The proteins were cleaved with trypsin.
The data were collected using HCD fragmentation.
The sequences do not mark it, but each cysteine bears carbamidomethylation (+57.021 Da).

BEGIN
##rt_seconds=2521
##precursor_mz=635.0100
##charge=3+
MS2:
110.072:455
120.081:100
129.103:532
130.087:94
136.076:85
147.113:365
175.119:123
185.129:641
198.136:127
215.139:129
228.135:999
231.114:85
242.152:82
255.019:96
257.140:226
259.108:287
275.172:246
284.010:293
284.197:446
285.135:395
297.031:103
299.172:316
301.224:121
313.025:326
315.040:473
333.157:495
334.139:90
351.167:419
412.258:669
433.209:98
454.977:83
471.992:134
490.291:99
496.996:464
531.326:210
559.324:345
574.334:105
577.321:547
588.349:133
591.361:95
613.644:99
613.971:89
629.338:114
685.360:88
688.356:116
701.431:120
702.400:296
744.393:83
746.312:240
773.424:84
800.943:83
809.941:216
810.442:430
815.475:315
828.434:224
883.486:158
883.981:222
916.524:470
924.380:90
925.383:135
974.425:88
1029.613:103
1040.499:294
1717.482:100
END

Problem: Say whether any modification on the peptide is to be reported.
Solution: No reportable modification.

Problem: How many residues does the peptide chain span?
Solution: It has 17 residues.

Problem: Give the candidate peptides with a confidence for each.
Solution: HFTSSADKLTNLNLVSR
P(correct): 99%

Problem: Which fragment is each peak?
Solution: 110.072 [H immonium]; 120.081 [F immonium]; 175.119 [y1]; 257.140 [a2]; 285.135 [b2]; 588.349 [y5]; 629.338 [precursor-NH3+++]; 701.431 [y6]; 746.312 [b7]; 800.943 [y15-H2O++]; 809.941 [y15++]; 815.475 [y7]; 883.486 [y16++]; 883.981 [y16++ 13C]; 916.524 [y8]; 1029.613 [y9]

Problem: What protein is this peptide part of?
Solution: Protein ABHD18 (ABHD18, Q0P651), residues 246 to 262.

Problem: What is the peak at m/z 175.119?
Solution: m/z 175.119 is due to y1, that is, the last residue (R), charge 1+.